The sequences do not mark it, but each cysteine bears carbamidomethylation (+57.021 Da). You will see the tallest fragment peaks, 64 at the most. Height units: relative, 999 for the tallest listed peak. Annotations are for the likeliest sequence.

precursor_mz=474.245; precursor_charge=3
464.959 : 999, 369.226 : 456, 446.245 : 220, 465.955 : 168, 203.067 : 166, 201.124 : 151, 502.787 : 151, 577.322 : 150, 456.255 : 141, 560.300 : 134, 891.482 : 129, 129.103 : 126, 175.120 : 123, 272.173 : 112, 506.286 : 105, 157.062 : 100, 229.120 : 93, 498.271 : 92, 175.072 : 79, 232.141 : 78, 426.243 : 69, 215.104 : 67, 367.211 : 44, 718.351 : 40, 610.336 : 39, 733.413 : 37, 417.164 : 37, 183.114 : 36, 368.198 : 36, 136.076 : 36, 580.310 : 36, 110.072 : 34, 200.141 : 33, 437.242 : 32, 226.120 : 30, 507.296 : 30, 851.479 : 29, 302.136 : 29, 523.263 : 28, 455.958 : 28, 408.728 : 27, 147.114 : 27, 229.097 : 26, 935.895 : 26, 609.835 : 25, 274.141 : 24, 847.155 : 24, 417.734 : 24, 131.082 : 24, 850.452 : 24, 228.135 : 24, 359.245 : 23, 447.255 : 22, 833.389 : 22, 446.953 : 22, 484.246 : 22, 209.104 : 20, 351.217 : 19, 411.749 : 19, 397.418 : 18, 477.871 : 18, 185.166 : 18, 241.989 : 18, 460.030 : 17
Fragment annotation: y1+ +R (175.120) | y2+ +P (272.173) | y3+ +P (369.226) | y4+ +H (506.286) | y5+ +A (577.322) | y7+ +GV (733.413) | y7++ (367.211) | y8++ +T (417.734) | y9+ +G (891.482) | y9++ (446.245) | y10++ +I (502.787) | y11++ +N[Deamidated] (560.300) | y12++ +V (609.835) | b2+ +SD (203.067) | b3+ +V (302.136) | b4+ +N[Deamidated] (417.164) | y3-H2O+ (351.217) | y8-H2O++ (408.728) | y9-H2O++ (437.242) | a2+ (175.072) | a3+ (274.141) | int. N[Deamidated]I-CO (201.124) | int. AH (209.104) | int. DV (215.104) | int. GVA (228.135) | int. N[Deamidated]I (229.120) | immonium H (110.072)
Potential peptides: {"SDVN[Deamidated]IGTGVAHPPR": "99%"}
PTMs: deamidation on N4
Formula: C60H97N19O21
Bonds covered: 11 of 13
From protein: Endoplasmic reticulum mannosyl-oligosaccharide 1,2-alpha-mannosidase (MAN1B1, Q9UKM7)
Species: Homo sapiens
Neutral mass: 1419.713 Da

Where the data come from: This sample is of Homo sapiens origin. Ions fragmented via HCD.